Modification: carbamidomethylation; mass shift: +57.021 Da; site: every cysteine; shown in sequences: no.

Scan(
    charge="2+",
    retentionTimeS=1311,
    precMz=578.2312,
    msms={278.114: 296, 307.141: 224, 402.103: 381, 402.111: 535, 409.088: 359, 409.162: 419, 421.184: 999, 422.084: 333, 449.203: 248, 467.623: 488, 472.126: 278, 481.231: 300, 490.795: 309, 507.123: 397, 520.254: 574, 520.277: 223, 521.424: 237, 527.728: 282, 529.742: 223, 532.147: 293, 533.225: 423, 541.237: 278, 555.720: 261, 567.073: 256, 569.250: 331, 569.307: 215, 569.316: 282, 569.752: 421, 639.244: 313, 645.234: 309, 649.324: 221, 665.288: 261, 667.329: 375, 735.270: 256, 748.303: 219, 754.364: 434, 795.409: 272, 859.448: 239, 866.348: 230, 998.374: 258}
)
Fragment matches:
307.141: y2 +CK
421.184: y3 +N
520.254: y4 +V
667.329: y5 +F
754.364: y6 +S
402.103: b3 +TGY[Phospho]
735.270: b6 +SFV
Suggested sequence: TGY[Phospho]SFVNCK - fairly high or T[Phospho]GYSFVNCK - very low
Too few site-determining ions to place the modification firmly.
Modified residues: phosphorylation on Y3
Molecular formula: C47H71N12O18PS
Theoretical neutral mass: 1154.4468 Da
Error: +0.9 ppm
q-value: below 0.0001
From protein: Elongation factor Ts, mitochondrial (TSFM, P43897)
Position in protein: 57-65
Neutral mass: 1154.448 Da

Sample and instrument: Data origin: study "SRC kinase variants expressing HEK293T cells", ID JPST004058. This one is from Homo sapiens. Conditions of this sample: strain: HEK293T; material: cell lysate; extract: TiO2 phosphopeptide enrichment. Digest: trypsin.